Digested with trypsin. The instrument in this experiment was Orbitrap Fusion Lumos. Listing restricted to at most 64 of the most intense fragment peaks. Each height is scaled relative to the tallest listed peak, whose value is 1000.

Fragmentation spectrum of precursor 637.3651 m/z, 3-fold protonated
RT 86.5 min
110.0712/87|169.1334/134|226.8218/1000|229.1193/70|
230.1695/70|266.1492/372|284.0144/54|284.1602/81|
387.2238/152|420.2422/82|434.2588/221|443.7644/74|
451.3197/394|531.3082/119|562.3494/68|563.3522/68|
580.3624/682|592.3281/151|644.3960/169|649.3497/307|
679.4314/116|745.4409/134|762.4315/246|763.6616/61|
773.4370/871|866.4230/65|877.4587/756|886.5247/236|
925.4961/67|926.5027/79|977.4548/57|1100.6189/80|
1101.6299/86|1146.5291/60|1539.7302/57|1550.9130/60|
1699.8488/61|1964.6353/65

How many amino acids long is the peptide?
Residues: 11.

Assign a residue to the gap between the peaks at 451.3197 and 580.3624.
Between the peaks lies a gap of 129.0427, matching glutamate (E), for which the residue mass is 129.0426.

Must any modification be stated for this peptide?
Yes. Modification(s): a TMTpro tag on the N-terminus, deamidation on Q1 and a TMTpro tag on K11.

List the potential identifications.
1. (+304.21)-Q(+0.98)PLELVDMVEK(+304.21) (0.99)

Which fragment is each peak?
229.1193: int. VE
434.2588: b1
451.3197: y1
531.3082: b2
562.3494: y2-H2O
580.3624: y2
644.3960: b3
679.4314: y3
745.4409: a4
773.4370: b4
886.5247: b5
925.4961: y5
1100.6189: b7
1101.6299: b7 isotope

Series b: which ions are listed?
b1, b2, b3, b4, b5 and b7.

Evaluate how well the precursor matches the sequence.
The calculated m/z comes out at 637.3649, for an error of +0.4 ppm.